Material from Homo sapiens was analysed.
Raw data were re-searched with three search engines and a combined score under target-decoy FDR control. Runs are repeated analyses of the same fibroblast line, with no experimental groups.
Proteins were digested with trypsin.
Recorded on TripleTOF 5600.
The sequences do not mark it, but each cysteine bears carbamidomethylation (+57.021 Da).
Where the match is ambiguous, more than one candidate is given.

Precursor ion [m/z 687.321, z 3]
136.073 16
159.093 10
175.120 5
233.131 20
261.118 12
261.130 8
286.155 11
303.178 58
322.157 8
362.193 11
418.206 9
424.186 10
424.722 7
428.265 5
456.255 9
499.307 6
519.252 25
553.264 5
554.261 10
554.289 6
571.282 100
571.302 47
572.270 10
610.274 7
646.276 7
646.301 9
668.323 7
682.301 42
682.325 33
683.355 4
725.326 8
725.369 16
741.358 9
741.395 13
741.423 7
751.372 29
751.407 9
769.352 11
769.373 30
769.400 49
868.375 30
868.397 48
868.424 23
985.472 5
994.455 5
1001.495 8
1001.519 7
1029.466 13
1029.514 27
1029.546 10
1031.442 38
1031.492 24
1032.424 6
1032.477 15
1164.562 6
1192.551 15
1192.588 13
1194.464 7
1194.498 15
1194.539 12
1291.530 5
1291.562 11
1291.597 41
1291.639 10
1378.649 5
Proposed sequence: REGIDPTPYYWYTDQR
Probability: 0.99
Elemental formula: C94H130N24O29 | Explained intensity: 50% | Bond coverage: 12 of 15 | Protein match: Asparagine--tRNA ligase, cytoplasmic (NARS1, O43776) | Protein positions: 491-506
Identified fragments: 175.120 (y1 +R), 303.178 (y2 +Q), 418.206 (y3 +D), 519.252 (y4 +T), 682.325 (y5 +Y), 868.397 (y6 +W), 1031.442 (y7 +Y), 1194.539 (y8 +Y), 1291.562 (y9 +P), 646.301 (y9++), 286.155 (b2 +RE), 456.255 (b4 +GI), 571.282 (b5 +D), 769.373 (b7 +PT), 1029.514 (b9 +PY), 1192.551 (b10 +Y), 1378.649 (b11 +W), 553.264 (b5-H2O), 554.261 (b5-NH3), 751.372 (b7-H2O), 424.722 (b8-H2O++), 428.265 (a4), 741.395 (a7), 424.186 (internal PYY), 136.073 (imm(Y)), 159.093 (imm(W))